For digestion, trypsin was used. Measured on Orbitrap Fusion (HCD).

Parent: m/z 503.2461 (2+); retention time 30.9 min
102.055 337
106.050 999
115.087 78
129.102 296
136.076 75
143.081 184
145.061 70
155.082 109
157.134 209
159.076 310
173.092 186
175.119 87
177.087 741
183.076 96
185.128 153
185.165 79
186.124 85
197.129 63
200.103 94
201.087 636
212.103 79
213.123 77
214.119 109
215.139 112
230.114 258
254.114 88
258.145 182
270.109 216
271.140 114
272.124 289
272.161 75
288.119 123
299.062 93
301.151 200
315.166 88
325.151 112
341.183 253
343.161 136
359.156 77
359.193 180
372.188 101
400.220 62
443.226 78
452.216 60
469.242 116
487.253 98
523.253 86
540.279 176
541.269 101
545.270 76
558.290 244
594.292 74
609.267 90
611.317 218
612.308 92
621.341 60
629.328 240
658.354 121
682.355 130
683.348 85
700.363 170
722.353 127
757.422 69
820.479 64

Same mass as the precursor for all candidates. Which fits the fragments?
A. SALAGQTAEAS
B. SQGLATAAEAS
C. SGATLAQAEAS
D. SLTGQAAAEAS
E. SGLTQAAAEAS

Select E (SGLTQAAAEAS). Count of matched b and y ions: 7 for A, 5 for B, 5 for C, 7 for D and 9 for E.

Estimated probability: 99%
Annotation:
E immonium: 102.055
y1: 106.050
int. AA-CO: 115.087
int. AA: 143.081
b2: 145.061
y2-H2O: 159.076
int. AE-CO: 173.092
y2: 177.087
int. AE-H2O: 183.076
int. LT-H2O: 197.129
int. QA: 200.103
int. AE: 201.087
int. TQ-H2O: 212.103
int. AAA: 214.119
int. LT: 215.139
int. TQ: 230.114
int. AAE-H2O: 254.114
b3: 258.145
int. QAA: 271.140
int. AAE: 272.124
int. GLT: 272.161
y3-H2O: 288.119
int. TQA: 301.151
b4-H2O: 341.183
int. AAAE: 343.161
y4-H2O: 359.156
b4: 359.193
int. TQAA: 372.188
int. GLTQ: 400.220
b5-H2O: 469.242
b5: 487.253
b6-H2O: 540.279
b6: 558.290
b7-H2O: 611.317
b7: 629.328
b8-H2O: 682.355
b8: 700.363